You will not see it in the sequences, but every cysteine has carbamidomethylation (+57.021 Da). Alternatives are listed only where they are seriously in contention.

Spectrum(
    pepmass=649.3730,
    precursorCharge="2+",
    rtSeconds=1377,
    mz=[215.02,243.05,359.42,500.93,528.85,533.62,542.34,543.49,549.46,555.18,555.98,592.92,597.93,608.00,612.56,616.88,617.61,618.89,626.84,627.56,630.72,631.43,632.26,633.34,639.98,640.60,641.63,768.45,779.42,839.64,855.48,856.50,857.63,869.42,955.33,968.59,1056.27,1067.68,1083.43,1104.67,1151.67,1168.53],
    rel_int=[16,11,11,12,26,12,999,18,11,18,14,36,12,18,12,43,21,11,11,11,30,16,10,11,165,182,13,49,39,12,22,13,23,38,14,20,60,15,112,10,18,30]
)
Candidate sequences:
1. LTPEQQEIVLK [99%]
Modified residues: none
Molecular formula: C58H100N14O19
Calculated monoisotopic mass: 1296.7289 Da
Precursor mass error: +1.9 ppm
Backbone bonds with an ion: 3 of 10
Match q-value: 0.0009
Neutral mass: 1296.731 Da
Fragment matches:
- y9++, 542.34
- y10++, 592.92
- p-H2O++, 640.60
- y7, 857.63
- y8-H2O, 968.59
- y9, 1083.43

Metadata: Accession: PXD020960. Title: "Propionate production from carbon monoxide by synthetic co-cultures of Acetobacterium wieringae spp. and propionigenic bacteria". Organisms in this study: Acetobacterium wieringae and Anaerotignum neopropionicum DSM 3847. Sample details: strain: Acetobacterium wieringae strain JM + Anaerotignum neopropionicum DSM 3847; material: cell pellet; treatment: carbon monoxide with 20 mM acetate; medium: basal medium with 1 mM formate, 0.1 g/L yeast extract, 20 mM acetate, CO/N2/CO2 (50:30:20) headspace; time: day 4; extract: SDS lysate, in-gel trypsin digest; fraction: gel slice 1. Protein digestion was performed with trypsin. The instrument was LTQ Orbitrap, and the fragmentation method was CID. Low-resolution MS/MS; allow 0.5 m/z on fragment masses.